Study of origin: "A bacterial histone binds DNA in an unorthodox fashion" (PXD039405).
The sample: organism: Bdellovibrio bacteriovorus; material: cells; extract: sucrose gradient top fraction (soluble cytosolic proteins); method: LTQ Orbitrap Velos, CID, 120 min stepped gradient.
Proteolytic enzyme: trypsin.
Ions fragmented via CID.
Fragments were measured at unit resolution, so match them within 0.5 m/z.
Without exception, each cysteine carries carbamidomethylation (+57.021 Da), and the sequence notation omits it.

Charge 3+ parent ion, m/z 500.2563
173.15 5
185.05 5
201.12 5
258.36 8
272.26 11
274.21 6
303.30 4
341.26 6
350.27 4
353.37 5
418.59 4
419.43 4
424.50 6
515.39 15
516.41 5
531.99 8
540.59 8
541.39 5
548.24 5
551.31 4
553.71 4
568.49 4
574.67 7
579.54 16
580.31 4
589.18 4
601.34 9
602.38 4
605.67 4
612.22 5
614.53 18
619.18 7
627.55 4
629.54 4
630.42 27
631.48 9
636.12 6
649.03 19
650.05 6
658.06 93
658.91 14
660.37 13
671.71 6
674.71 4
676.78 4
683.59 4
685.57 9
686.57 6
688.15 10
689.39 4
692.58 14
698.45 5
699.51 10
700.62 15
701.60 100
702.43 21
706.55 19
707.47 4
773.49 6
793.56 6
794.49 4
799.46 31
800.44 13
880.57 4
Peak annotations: y2 +RK 303.30, y4 +LV 515.39, y5 +D 630.42, y6 +Y 793.56, y7 +S 880.57, y10^2 +FEA 614.53, y11^2 +S 658.06, y12^2 +S 701.60, b2 +PS 185.05, b3 +S 272.26, b5 +FE 548.24, b7 +AS 706.55, y11-18^2 649.03, y12-18^2 692.58, b6-18 601.34, b10-18^2 or y9^2 540.59, y4 13C 516.41, b6-18 13C 602.38, y5 13C 631.48, b7 13C 707.47, y6 13C 794.49
Putative IDs: {"PSSFEASYDLVRK": "high, 99%"}
Error: +0.5 ppm; Explained intensity: 55%; Bonds covered: 9 of 12; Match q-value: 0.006; Taxon: Bdellovibrio bacteriovorus; Neutral mass: 1497.747 Da